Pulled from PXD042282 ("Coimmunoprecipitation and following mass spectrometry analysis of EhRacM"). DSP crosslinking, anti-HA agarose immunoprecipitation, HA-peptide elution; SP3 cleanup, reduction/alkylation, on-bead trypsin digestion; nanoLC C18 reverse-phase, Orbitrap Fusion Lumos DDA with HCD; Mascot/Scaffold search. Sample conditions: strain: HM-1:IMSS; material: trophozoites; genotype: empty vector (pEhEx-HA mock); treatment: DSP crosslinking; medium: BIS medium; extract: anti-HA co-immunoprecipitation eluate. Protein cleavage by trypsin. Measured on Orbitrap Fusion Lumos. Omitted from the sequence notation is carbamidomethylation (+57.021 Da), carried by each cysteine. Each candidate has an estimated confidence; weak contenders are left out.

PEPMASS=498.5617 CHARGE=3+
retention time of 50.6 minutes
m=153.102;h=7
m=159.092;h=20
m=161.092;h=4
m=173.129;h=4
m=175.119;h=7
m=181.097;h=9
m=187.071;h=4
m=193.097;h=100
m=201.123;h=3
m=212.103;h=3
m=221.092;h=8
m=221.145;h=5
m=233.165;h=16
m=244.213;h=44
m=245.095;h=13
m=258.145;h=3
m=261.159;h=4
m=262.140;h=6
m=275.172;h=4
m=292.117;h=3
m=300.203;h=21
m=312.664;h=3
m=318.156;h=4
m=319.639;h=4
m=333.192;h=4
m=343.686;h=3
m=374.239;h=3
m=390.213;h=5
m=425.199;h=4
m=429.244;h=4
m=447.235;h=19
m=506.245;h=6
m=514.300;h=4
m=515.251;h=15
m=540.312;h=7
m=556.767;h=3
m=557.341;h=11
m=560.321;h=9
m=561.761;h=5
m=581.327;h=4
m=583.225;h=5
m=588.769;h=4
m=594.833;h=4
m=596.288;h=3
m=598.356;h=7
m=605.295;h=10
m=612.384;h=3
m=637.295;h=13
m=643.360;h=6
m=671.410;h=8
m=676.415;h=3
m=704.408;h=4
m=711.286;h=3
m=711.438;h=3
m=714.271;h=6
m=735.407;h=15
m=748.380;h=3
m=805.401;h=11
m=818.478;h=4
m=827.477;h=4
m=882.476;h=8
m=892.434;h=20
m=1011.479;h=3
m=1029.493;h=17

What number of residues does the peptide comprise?
Number of residues: 14.

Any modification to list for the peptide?
Modified: yes (oxidation on M4).

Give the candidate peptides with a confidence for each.
GYPM[+15.9949]HSGGMLGGWK (prob. 99%)

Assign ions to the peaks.
333.192,y2
390.213,y3
447.235,y4
560.321,y5
748.380,y7
805.401,y8
892.434,y9
1029.493,y10
515.251,y10²⁺
588.769,y11²⁺
637.295,y12²⁺
425.199,y12³⁺
221.092,b2
1011.479,y10-H2O
506.245,y10-H2O²⁺
556.767,y11-CH4SO²⁺
605.295,y12-CH4SO²⁺
193.097,a2
245.095,int(PM[+15.9949])
159.092,immonium W